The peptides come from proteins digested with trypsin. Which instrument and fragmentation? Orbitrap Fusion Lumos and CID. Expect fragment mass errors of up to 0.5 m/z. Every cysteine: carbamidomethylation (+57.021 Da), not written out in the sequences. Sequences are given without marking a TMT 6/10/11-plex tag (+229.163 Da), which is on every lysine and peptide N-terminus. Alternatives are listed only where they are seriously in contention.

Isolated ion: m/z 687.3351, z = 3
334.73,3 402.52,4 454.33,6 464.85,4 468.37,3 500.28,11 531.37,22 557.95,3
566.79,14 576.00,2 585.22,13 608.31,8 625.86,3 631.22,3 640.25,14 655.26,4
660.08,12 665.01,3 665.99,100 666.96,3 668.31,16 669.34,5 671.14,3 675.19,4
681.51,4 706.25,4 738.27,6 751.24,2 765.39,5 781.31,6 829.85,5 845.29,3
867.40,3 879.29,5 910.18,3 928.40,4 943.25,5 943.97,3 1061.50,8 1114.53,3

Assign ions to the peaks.
mz,ion
668.31,y(5)
334.73,y(5)++
781.31,y(6)
500.28,y(8)++
608.31,y(10)++
738.27,y(12)++
454.33,b(2)
585.22,b(3)
845.29,b(5)
1061.50,b(7)
566.79,b(8)++
640.25,b(9)++
765.39,b(11)++
829.85,b(12)++
531.37,y(4) or b(7)++
669.34,y(5) 13C

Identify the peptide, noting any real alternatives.
SHMPYTDAM[Oxidation]IHEVQR
Confidence: confident, 99%